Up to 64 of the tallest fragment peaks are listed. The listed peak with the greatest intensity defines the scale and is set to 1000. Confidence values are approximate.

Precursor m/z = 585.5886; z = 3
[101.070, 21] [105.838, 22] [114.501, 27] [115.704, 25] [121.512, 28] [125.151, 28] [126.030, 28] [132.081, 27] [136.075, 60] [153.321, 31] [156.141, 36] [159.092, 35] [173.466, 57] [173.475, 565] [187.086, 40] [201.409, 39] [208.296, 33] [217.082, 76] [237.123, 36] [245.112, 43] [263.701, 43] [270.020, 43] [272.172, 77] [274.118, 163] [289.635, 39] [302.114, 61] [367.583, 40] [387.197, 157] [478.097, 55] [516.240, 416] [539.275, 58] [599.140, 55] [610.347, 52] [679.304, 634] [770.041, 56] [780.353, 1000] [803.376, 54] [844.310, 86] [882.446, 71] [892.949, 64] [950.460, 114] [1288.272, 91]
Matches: {"DWSEEASGITYEDRP": "99%"}
Error: +0.5 ppm
Backbone bonds with an ion: 7 of 14
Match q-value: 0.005
Protein: Interleukin-6 receptor subunit beta (IL6ST, P40189)
Location: 312-326
Neutral mass: 1753.744 Da
Order not fixed by the main ion series: D1-W2, S3-S7, G8-I9, R14-P15
Peak labels: 136.075 [Imm-Y]; 159.092 [Imm-W]; 217.082 [internal-SE]; 272.172 [y2]; 274.118 [a2]; 302.114 [b2]; 387.197 [y3]; 516.240 [y4]; 679.304 [y5]; 780.353 [y6]; 844.310 [b8-18]; 950.460 [y8]

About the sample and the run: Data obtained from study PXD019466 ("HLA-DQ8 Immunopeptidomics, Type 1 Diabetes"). Sample source (organism): Homo sapiens. Conditions of this sample: material: B lymphoblastoid cells (EBV-transformed), HLA-DQ8 immunopurified peptides; extract: anti-HLA-DQ immunoaffinity, acid elution. Digestion: none; peptides measured without protease treatment. Spectra were acquired on Orbitrap Fusion.